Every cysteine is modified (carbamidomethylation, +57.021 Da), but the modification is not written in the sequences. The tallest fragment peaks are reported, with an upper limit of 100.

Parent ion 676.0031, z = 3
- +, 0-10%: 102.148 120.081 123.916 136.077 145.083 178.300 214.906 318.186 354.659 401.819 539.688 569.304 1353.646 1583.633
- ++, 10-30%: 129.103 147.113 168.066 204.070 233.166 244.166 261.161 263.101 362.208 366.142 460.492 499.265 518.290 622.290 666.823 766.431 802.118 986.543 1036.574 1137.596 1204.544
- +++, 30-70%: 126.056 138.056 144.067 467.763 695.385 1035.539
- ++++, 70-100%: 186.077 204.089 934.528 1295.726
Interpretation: IFTPAAPVHTNK, carrying O-linked sugar of composition HexNAc2Hex2 (+730.264 Da) at an undetermined site
Probability correct: 90%
Identified fragments:
120.081 immonium F
129.103 y1-H2O
138.056 ox HexNAc fragment
144.067 ox HexNAc fragment
147.113 y1
168.066 ox HexNAc-2H2O
186.077 ox HexNAc-H2O
204.089 ox HexNAc
233.166 a2
261.161 b2
362.208 b3
366.142 ox HexHexNAc
467.763 b9++
499.265 y4
518.290 b10++
695.385 y6
766.431 y7
934.528 b9
1295.726 Y0

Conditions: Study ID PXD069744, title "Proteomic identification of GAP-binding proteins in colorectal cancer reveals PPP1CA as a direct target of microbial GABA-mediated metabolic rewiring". The sample material stems from Homo sapiens. Recorded for this sample: strain: RKO; material: cell lysate; health: colorectal cancer; treatment: vehicle (DMSO). Enzyme used for proteolysis: trypsin. MS2 spectra: HCD, acquired on Orbitrap Fusion Lumos.